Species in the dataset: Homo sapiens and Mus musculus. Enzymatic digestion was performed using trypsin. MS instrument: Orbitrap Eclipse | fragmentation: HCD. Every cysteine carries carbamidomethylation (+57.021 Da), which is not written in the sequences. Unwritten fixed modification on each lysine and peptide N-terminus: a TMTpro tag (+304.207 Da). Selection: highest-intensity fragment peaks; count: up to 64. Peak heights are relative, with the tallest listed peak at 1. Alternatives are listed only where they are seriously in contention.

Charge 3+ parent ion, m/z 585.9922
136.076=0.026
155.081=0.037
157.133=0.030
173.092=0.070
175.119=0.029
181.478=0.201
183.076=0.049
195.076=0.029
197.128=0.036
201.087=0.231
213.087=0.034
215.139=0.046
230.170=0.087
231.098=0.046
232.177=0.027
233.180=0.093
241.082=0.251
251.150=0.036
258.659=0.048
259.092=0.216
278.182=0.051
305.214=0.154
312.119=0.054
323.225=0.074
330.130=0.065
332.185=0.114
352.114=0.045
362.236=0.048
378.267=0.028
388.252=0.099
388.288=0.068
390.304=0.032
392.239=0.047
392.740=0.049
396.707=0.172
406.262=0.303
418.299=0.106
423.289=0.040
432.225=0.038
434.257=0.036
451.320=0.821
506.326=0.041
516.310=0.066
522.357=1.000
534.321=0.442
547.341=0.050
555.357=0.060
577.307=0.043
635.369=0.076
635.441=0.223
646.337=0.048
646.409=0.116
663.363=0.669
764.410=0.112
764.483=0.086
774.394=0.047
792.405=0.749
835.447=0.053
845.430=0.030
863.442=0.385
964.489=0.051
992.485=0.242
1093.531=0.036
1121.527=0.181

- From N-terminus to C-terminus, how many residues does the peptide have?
  10 residues in total.

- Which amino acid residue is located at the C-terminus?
  Lysine (K).

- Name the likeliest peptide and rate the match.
  TQEEAEELAK, high

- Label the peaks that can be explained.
  internal EA-28 (173.092) | internal EA-18 (183.076) | internal EA (201.087) | internal EE-28 (231.098) | internal EE-18 (241.082) | internal EE (259.092) | tag ion (305.214) | internal EEA-18 (312.119) | internal EEA (330.130) | a1 (378.267) | b1 (406.262) | y1 (451.320) | a2 (506.326) | b2-18 (516.310) | y2 (522.357) | b2 (534.321) | a3 (635.369) | y3 (635.441) | b3-17 (646.337) | b3 (663.363) | a4 (764.410) | y4 (764.483) | b4-18 (774.394) | b4 (792.405) | a5 (835.447) | b5-18 (845.430) | b5 (863.442) | a6 (964.489) | b6 (992.485) | a7 (1093.531) | b7 (1121.527)

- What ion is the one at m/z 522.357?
  Peak at m/z 522.357, assigned y2: the last 2 residues (AK), charge 1+.

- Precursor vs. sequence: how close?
  With a calculated m/z of 585.9922, the error comes to 0.0 ppm.